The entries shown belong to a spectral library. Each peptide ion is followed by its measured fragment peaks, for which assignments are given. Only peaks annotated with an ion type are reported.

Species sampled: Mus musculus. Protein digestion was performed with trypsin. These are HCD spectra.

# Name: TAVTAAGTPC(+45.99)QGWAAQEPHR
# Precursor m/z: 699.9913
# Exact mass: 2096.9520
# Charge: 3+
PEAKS
(101.071 191) <imm. Q>
(110.072 97) <imm. H>
(145.097 514) <a2>
(159.092 418) <imm. W>
(171.113 47) <internal AV>
(173.092 999) <b2>
(173.129 87) <internal VT-CO>
(175.119 223) <y1>
(183.113 82) <internal VT-H2O>
(201.123 183) <internal VT>
(219.062 80) <internal PC(+45.99)-CO>
(226.119 60) <internal TAA-H2O>
(244.129 46) <internal TAA>
(247.057 61) <internal PC(+45.99)>
(254.150 129) <b3-H2O>
(256.129 66) <internal GTP>
(272.160 231) <b3>
(301.151 67) <internal TAAG>
(327.166 142) <internal AGTP>
(355.198 110) <b4-H2O>
(373.208 75) <b4>
(375.116 182) <internal PC(+45.99)Q>
(409.231 520) <y3>
(426.235 99) <b5-H2O>
(432.138 53) <internal PC(+45.99)QG>
(444.245 86) <b5>
(538.274 194) <y4>
(618.219 48) <internal PC(+45.99)QGW>
(666.332 189) <y5>
(704.800 92) <y12-NH3^2>
(713.311 503) <y12^2>
(737.369 396) <y6>
(763.835 82) <y13^2>
(783.339 78) <y14-H2O^2>
(792.346 50) <y14^2>
(808.407 589) <y7>
(827.862 64) <y15^2>
(854.374 73) <y16-H2O^2>
(994.485 195) <y8>
(1051.507 519) <y9>
(1179.568 157) <y10>
(1328.560 112) <y11>
(1425.616 315) <y12>
Probability: 99%

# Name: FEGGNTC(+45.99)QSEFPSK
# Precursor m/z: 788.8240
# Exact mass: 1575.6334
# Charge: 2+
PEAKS
(147.113 120) <y1>
(185.092 45) <internal PS>
(198.087 34) <internal NT-H2O>
(216.098 41) <internal NT>
(216.134 41) <y2-H2O>
(229.093 39) <internal GGN>
(234.145 159) <y2>
(249.123 826) <a2>
(277.118 410) <b2>
(313.187 84) <y3-H2O>
(330.141 57) <internal GGNT>
(331.197 999) <y3>
(334.140 101) <b3>
(478.266 395) <y4>
(488.176 36) <b5-NH3>
(589.226 43) <b6-NH3>
(589.298 33) <y5-H2O>
(607.307 73) <y5>
(642.255 46) <y12-NH3^2>
(694.340 274) <y6>
(804.388 38) <y7-H2O>
(805.374 80) <y7-NH3>
(822.398 119) <y7>
(952.330 63) <b9-H2O>
(953.312 74) <b9-NH3>
(970.341 61) <b9>
(971.397 366) <y8>
(1072.442 260) <y9>
(1081.369 36) <b10-H2O>
(1082.358 31) <b10-NH3>
(1186.487 128) <y10>
(1243.506 121) <y11>
(1282.522 59) <y12-H2O>
(1283.502 122) <y12-NH3>
(1300.529 760) <y12>
(1411.565 34) <y13-H2O>
(1429.566 63) <y13>
Probability: 99%